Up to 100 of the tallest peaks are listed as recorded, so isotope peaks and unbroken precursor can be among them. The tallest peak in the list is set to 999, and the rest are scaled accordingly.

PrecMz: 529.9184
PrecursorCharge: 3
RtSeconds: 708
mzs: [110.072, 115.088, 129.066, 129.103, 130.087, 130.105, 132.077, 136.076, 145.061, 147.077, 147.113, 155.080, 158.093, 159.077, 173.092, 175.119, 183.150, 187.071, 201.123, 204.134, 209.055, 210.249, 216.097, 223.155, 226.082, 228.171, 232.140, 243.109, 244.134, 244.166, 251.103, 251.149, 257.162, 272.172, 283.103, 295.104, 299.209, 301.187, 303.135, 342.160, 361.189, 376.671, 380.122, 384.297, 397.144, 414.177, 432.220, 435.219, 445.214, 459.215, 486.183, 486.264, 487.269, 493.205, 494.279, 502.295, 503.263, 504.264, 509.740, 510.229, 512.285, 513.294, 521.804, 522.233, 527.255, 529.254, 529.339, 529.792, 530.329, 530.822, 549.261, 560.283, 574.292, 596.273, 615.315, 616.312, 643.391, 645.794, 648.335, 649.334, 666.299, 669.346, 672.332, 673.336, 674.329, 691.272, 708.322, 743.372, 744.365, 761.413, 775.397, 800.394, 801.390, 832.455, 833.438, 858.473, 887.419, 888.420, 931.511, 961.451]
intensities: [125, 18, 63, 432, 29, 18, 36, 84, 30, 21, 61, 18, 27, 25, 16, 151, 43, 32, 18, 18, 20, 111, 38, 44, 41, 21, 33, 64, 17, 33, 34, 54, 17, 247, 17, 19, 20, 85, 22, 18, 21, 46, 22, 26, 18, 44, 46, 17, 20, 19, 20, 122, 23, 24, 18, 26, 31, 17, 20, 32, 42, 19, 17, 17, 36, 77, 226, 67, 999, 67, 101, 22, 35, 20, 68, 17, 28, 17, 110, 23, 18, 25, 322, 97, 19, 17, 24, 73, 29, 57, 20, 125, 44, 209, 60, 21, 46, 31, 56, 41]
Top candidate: NQGGGLSSSGAGEGQGPK
Posterior probability: 0.99
Could also be: none
Mods: none
Formula: C62H102N22O27
Theoretical neutral mass: 1586.7285 Da
Bonds covered: 12 of 17
Measured neutral mass: 1586.733 Da
Order taken from the database: N1-Q2, G14-Q15
Peak assignments:
  129.10 y1-H2O
  672.33 y7
  800.39 y9
  486.26 y5
  673.34 y7 isotope
  301.19 y3
  743.37 y8
  615.32 y6
  243.11 b2
  147.11 y1
  887.42 y10
  801.39 y9 isotope
  414.18 b5
  226.08 b2-NH3
  216.10 internal-SGA
  527.26 b6
  244.17 y2
  510.23 b6-NH3
  888.42 y10 isotope
  130.09 y1-NH3
  487.27 y5 isotope
  596.27 b7-H2O
  397.14 b5-NH3
  130.11 y1-H2O isotope
  283.10 b3-NH3
  522.23 y12-H2O(2+)
  616.31 y6 isotope

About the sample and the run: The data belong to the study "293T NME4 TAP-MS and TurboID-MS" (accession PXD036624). organism=Homo sapiens. The digesting enzyme was trypsin. The instrument in this experiment was Q Exactive HF; ions were fragmented by HCD.